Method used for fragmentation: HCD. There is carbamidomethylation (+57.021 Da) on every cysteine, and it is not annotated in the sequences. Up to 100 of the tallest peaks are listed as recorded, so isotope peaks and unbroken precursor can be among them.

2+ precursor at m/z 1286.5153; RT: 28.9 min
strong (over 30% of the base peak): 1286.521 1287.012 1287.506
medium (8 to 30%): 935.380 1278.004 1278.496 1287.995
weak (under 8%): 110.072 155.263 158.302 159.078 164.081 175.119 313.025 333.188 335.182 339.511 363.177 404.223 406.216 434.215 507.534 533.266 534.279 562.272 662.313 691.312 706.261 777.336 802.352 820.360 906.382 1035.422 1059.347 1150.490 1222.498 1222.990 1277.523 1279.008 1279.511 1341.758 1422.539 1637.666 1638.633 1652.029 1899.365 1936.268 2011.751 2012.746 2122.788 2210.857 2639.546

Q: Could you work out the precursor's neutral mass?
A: The expression (m/z − 1.00728) × 2 evaluates to 2571.016 Da.

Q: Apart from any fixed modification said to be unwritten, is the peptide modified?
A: None.

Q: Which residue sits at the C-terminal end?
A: Arginine (R).

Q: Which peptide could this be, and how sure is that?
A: AGPHAQEEDSQEEEEEDEEAASR
Match confidence: 0.99

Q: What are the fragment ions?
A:
- y1, 175.119
- y3, 333.188
- y4, 404.223
- y5, 533.266
- y6, 662.313
- y7, 777.336
- y8, 906.382
- y9, 1035.422
- y12, 1422.539
- y14, 1637.666
- y21^2, 1222.498
- b4, 363.177
- b5, 434.215
- b6, 562.272
- b7, 691.312
- b8, 820.360
- b9, 935.380
- b11, 1150.490
- b8-18, 802.352
- a4, 335.182
- a5, 406.216
- a6, 534.279
- p-18^2, 1277.523
- p-17^2, 1278.004
- internal-AS, 159.078
- imm(H), 110.072
- y21^2 isotope, 1222.990
- p-17^2 isotope, 1278.496
- p-17^2 2nd isotope, 1279.008
- p-17^2 3rd isotope, 1279.511

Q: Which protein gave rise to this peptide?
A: Transmembrane protein 51 (TMEM51, Q9NW97), residues 106 to 128.

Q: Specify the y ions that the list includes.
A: y1, y3, y4, y5, y6, y7, y8, y9, y12, y14 and y21.

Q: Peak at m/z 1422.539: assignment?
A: Ion y12 is the peak at m/z 1422.539: the last 12 residues (EEEEEDEEAASR), charge 1+.

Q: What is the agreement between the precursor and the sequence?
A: The theoretical m/z is 1286.5131, which gives an error of +1.7 ppm.